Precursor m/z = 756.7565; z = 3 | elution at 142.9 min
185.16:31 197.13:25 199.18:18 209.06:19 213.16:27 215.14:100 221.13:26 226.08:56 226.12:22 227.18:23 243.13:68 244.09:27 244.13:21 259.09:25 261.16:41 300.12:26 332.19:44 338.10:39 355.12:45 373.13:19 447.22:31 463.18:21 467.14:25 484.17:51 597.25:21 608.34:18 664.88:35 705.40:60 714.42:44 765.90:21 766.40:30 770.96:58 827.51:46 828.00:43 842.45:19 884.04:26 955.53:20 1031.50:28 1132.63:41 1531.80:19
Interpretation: ENEELLLVLLRTEGIVDANK (confidence 0.99)
Elemental formula: C99H170N26O34
Error: +4.6 ppm
Neutral mass: 2267.248 Da
Order not shown by the fragments: E1-N2, L10-V16, N19-K20
Labelled peaks: 261.16 (y2); 332.19 (y3); 447.22 (y4); 608.34 (y11++); 664.88 (y12++); 714.42 (y13++); 770.96 (y14++); 827.51 (y15++); 884.04 (y16++); 244.09 (b2); 373.13 (b3); 244.13 (y2-NH3); 226.08 (b2-H2O); 355.12 (b3-H2O); 484.17 (b4-H2O); 597.25 (b5-H2O); 185.16 (int(LV-CO)); 199.18 (int(LL-CO)); 213.16 (int(LV)); 215.14 (int(EL-CO)); 227.18 (int(LL)); 243.13 (int(EL)); 259.09 (int(EE))

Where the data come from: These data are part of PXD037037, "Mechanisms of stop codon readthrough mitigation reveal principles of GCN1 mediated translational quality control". The study's record names Caenorhabditis elegans and Homo sapiens. enzyme=trypsin. Note that the data were acquired on Q Exactive HF with HCD fragmentation.